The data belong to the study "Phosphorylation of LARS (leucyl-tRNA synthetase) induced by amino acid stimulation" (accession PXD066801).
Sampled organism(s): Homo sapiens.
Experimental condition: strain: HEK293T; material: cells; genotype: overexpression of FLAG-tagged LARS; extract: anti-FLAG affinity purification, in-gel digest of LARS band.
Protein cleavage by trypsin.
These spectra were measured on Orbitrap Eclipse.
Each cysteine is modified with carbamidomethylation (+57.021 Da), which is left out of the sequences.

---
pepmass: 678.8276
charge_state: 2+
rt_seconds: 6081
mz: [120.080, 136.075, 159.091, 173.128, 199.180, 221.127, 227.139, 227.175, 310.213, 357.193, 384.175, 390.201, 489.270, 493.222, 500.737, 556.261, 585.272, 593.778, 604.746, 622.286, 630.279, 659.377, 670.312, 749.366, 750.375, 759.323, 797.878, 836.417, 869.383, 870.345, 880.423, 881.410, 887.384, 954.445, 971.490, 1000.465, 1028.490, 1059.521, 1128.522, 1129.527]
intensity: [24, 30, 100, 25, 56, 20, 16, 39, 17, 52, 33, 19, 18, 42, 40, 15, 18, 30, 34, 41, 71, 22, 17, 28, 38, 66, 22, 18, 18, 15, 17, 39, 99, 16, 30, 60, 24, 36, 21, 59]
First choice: LGWLQEHACSR
Probability correct: 99%
Modified residues: only the fixed ones
Theoretical neutral mass: 1355.6405 Da
Explained intensity: 45%
Protein match: Leucine--tRNA ligase, cytoplasmic (LARS1, Q9P2J5)
Residues: 565-575
Protein's organism: Homo sapiens
Termini: one end was not made by the enzyme
Ion assignments:
mz,ion
493.222,y4
630.279,y5
759.323,y6
887.384,y7
1000.465,y8
500.737,y8^2+
593.778,y9^2+
622.286,y10^2+
357.193,b3
670.312,parent-NH3^2+
159.091,imm(W)